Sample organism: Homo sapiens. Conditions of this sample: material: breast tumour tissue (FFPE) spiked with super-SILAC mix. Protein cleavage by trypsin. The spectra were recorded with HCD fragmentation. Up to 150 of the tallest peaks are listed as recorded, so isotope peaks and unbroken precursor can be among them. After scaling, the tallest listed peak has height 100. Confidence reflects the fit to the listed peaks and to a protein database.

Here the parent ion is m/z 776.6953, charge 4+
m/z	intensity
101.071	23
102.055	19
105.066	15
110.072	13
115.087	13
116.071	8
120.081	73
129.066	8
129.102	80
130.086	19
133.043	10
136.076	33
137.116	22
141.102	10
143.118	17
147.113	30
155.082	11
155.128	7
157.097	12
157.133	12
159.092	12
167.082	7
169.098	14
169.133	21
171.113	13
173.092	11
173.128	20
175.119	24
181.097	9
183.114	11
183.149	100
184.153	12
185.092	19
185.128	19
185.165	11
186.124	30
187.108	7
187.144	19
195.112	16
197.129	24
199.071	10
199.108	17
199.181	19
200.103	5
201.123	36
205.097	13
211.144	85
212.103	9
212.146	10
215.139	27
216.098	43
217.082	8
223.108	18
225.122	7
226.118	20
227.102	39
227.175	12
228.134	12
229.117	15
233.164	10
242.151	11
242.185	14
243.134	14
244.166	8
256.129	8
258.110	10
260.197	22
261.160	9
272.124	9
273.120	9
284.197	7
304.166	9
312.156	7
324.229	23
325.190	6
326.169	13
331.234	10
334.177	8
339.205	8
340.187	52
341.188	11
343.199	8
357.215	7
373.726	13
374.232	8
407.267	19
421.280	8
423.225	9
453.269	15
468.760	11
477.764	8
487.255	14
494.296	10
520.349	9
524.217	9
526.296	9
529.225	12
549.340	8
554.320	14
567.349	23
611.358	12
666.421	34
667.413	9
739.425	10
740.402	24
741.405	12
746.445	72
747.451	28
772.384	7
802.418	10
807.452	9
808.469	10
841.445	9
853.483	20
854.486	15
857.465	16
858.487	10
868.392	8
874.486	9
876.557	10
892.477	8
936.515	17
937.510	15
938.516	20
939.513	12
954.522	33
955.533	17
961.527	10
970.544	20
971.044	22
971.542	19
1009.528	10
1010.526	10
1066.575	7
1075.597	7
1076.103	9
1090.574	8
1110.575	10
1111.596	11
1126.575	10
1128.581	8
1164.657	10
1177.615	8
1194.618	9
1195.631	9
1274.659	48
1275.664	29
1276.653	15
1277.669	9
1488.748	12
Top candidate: SQGKPIELTPLPLLKDVPSSEQPELFLK (very high)
Chemical formula: C143H235N33O43
Monoisotopic mass: 3102.7217 Da
Precursor error: +9.8 ppm
Bonds covered: 17 of 27
From protein: Serine/threonine-protein phosphatase 2A 56 kDa regulatory subunit epsilon isoform (PPP2R5E, Q16537)
Location: 38-65
Residues whose order the peaks leave open: S1-Q2, K4-I6, P12-K15, D16-V17, S20-Q22, P23-E24
What each peak is:
Q immonium: 101.071
E immonium: 102.055
F immonium: 120.081
y1-H2O: 129.102
y1-NH3: 130.086
y1: 147.113
b2-NH3: 199.071
b2: 216.098
y2-H2O: 242.185
y2: 260.197
internal PSS: 272.124
b3: 273.120
internal DVP: 312.156
internal LPL: 324.229
internal PIE: 340.187
internal PIE isotope: 341.188
internal KDV: 343.199
internal LKD: 357.215
y6²⁺: 373.726
y6²⁺ isotope: 374.232
y3: 407.267
internal PLPL: 421.280
internal PIEL: 453.269
b9-H2O²⁺: 468.760
b9²⁺: 477.764
internal PELF: 487.255
y4: 520.349
b10²⁺: 526.296
internal PSSEQ: 529.225
internal PIELT: 554.320
internal PLLKD: 567.349
b6: 611.358
internal PLLKDV: 666.421
b7: 740.402
b7 isotope: 741.405
y6: 746.445
y6 isotope: 747.451
b8: 853.483
b8 isotope: 854.486
y7-NH3: 857.465
b9-H2O: 936.515
b9: 954.522
b9 isotope: 955.533
y17-H2O²⁺: 961.527
y17²⁺: 970.544
y17²⁺ isotope: 971.044
y17²⁺ 2nd isotope: 971.542
y19²⁺: 1075.597
y19²⁺ isotope: 1076.103
y9: 1090.574
b11: 1164.657
y10: 1177.615
y11: 1274.659
y11 isotope: 1275.664
y13: 1488.748